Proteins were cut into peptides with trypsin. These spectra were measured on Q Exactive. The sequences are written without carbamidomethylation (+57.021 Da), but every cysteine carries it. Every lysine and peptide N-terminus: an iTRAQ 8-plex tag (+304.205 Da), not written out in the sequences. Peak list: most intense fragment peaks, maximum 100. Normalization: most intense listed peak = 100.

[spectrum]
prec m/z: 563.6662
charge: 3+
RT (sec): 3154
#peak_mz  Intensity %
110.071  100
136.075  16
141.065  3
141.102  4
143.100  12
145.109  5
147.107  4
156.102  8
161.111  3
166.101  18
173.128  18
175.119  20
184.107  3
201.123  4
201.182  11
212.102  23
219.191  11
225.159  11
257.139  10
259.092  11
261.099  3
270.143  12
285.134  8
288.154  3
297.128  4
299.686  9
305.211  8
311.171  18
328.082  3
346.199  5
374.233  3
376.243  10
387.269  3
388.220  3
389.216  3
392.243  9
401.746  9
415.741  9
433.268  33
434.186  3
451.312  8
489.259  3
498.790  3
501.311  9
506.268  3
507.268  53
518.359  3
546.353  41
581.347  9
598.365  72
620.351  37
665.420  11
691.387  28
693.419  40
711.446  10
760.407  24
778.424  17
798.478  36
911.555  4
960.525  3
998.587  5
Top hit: SDLASISLPNVIR (confidence 99%)
PTMs: only the fixed ones
Molecular formula: C67[13C]7H129N20[15N]O23
Theoretical neutral mass: 1687.9775 Da
Mass error: -0.5 ppm
Explained intensity: 50%
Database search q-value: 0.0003
Measured neutral mass: 1687.977 Da
Peak annotations:
175.119  y1
387.269  y3
501.311  y4
598.365  y5
299.686  y5^2
711.446  y6
798.478  y7
911.555  y8
998.587  y9
392.243  b1
507.268  b2
620.351  b3
691.387  b4
778.424  b5
489.259  b2-H2O
760.407  b5-H2O
960.525  b7-H2O
173.128  internal SI-CO
184.107  internal PN-CO
201.123  internal SI
212.102  internal PN
270.143  internal SIS-H2O
288.154  internal SIS
311.171  internal PNV
305.211  cleaved tag